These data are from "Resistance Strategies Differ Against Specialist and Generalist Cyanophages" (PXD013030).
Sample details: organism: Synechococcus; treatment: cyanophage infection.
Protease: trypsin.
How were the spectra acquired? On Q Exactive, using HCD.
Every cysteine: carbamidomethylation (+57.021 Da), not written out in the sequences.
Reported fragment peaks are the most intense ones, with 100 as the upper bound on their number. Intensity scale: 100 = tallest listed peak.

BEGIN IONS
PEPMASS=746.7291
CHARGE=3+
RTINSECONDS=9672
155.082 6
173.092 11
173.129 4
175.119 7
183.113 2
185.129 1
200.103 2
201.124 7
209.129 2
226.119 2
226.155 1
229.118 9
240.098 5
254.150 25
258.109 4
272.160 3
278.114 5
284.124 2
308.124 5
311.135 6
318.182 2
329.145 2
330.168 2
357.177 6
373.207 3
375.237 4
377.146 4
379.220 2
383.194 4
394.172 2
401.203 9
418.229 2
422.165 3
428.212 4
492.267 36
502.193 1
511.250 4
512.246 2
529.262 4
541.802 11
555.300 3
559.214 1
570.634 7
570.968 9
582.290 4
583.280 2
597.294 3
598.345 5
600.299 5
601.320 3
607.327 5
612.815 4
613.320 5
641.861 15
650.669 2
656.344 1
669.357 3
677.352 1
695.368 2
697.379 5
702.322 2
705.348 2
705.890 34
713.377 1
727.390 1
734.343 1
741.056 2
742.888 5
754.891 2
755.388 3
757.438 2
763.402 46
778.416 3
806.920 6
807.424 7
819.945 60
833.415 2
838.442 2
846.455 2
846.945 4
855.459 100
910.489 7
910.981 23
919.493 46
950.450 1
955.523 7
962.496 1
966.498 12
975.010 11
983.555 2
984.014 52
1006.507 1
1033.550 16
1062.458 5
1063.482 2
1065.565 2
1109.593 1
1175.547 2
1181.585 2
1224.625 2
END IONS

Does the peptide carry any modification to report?
No, nothing to report.

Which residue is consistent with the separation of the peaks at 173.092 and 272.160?
gap=99.068; residue=valine (V); residue mass=99.068

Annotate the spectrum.
175.119 = y1 +R, 375.237 = y3 +SL, 757.438 = y6 +RPE, 379.220 = y6^2+, 492.267 = y8^2+ +PE, 541.802 = y9^2+ +V, 598.345 = y10^2+ +L, 641.861 = y11^2+ +S, 705.890 = y12^2+ +Q, 763.402 = y13^2+ +D, 819.945 = y14^2+ +L, 855.459 = y15^2+ +A, 919.493 = y16^2+ +Q, 984.014 = y17^2+ +E, 656.344 = y17^3+, 1033.550 = y18^2+ +V, 173.092 = b2 +AT, 272.160 = b3 +V, 401.203 = b4 +E, 529.262 = b5 +Q, 600.299 = b6 +A, 713.377 = b7 +L, 966.498 = y8-17, 1065.565 = y9-17, 697.379 = y12-17^2+, 754.891 = y13-17^2+, 846.455 = y15-18^2+, 846.945 = y15-17^2+, 910.489 = y16-18^2+, 910.981 = y16-17^2+, 975.010 = y17-18^2+, 155.082 = b2-18, 254.150 = b3-18, 383.194 = b4-18, 511.250 = b5-18, 582.290 = b6-18, 695.368 = b7-18, 373.207 = a4, 741.056 = p-17^3+, 173.129 = int(TV-28), 183.113 = int(TV-18), 185.129 = int(AL), 200.103 = int(QA), 201.124 = int(TV), 229.118 = int(VE), 240.098 = int(EQ-18), 258.109 = int(EQ), 311.135 = int(EQA-18), 329.145 = int(EQA), 330.168 = int(TVE), 357.177 = int(VEQ), 428.212 = int(VEQA), 512.246 = int(ERPE), 755.388 = y13-17^2+ isotope

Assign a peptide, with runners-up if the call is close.
- ATVEQALDQSLVPERPESLR: 99%